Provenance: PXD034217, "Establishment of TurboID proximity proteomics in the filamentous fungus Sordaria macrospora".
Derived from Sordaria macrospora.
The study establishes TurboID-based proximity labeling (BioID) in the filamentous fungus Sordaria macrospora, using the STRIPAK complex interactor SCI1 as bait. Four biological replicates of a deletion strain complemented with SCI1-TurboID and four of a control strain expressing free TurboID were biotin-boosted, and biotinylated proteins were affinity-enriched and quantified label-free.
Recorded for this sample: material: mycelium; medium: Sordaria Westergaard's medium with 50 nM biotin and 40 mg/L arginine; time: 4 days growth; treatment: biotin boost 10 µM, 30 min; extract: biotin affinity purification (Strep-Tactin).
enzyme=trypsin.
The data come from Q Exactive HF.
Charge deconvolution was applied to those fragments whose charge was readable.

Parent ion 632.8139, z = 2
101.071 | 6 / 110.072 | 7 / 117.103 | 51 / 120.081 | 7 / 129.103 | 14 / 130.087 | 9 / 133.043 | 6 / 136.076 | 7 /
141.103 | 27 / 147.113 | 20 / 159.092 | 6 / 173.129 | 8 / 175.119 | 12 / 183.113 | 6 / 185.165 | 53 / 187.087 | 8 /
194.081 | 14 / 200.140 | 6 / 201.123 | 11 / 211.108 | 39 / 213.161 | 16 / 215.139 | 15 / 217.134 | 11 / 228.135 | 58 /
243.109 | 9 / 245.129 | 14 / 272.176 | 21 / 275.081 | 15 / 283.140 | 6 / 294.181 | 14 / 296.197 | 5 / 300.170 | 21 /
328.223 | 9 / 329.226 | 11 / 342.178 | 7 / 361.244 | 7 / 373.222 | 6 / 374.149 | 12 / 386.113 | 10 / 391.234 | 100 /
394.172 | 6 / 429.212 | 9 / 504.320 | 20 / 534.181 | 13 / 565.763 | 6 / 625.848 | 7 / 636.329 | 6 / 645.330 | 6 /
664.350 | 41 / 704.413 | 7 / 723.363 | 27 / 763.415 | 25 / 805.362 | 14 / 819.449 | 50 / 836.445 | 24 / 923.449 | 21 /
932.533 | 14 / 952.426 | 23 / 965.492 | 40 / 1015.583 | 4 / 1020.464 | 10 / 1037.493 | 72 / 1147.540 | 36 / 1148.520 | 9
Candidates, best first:
1. VQNC[Carbamidomethyl]VC[Carbamidomethyl]LPFK: 99%
Chemical formula: C55H89N15O15S2
Matched intensity: 44%
Species: Sordaria macrospora
Residues whose order the peaks leave open: V1-Q2
Fragment assignments: 101.07 [imm. Q]; 120.08 [imm. F]; 129.10 [y1-H2O]; 130.09 [y1-NH3]; 133.04 [imm. C(cam)]; 147.11 [y1]; 200.14 [a2]; 211.11 [b2-NH3]; 228.14 [b2]; 294.18 [y2]; 342.18 [b3]; 373.22 [y3-H2O]; 374.15 [internal NC[Carbamidomethyl]V]; 391.23 [y3]; 504.32 [y4]; 534.18 [internal NC[Carbamidomethyl]VC[Carbamidomethyl]]; 664.35 [y5]; 763.42 [y6]; 923.45 [y7]; 1020.46 [y8-NH3]; 1037.49 [y8]; 1148.52 [y9-NH3]